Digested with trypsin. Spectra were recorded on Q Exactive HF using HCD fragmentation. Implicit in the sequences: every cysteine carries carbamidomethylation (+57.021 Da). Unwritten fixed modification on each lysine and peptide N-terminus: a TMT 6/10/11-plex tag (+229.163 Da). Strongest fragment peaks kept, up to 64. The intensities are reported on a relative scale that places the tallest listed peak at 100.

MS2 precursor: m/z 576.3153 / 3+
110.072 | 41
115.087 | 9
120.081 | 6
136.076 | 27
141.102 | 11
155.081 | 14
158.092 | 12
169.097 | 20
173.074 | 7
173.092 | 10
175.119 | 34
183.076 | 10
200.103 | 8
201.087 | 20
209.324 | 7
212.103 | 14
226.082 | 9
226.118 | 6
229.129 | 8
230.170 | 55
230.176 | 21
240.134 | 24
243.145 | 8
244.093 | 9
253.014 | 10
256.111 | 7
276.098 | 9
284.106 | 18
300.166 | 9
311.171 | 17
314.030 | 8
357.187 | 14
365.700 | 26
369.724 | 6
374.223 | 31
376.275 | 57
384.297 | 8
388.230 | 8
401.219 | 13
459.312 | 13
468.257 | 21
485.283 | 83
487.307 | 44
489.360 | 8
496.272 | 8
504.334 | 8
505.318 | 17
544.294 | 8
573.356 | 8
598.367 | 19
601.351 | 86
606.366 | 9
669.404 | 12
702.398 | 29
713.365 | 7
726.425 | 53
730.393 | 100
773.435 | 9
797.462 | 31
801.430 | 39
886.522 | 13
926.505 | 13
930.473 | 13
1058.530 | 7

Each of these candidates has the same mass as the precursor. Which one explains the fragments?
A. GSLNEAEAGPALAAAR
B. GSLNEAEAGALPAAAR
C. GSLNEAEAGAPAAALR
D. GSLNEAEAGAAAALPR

B: GSLNEAEAGALPAAAR. b and y ions with a match: 13 for A, 16 for B, 13 for C and 13 for D.

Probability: 0.99
Peaks accounted for:
  175.119 y1
  388.230 y4
  485.283 y5
  243.145 y5^2
  598.367 y6
  669.404 y7
  726.425 y8
  797.462 y9
  926.505 y10
  374.223 b2
  487.307 b3
  601.351 b4
  730.393 b5
  801.430 b6
  930.473 b7
  1058.530 b9
  158.092 y1-NH3
  229.129 y2-NH3
  300.166 y3-NH3
  468.257 y5-NH3
  713.365 b5-NH3
  459.312 a3
  573.356 a4
  702.398 a5
  773.435 a6
  141.102 int. PA-CO
  169.097 int. PA
  173.092 int. EA-CO
  183.076 int. EA-H2O
  200.103 int. AGA
  201.087 int. EA
  226.082 int. NE-H2O
  240.134 int. PAA
  244.093 int. NE
  311.171 int. PAAA
  230.170 whole tag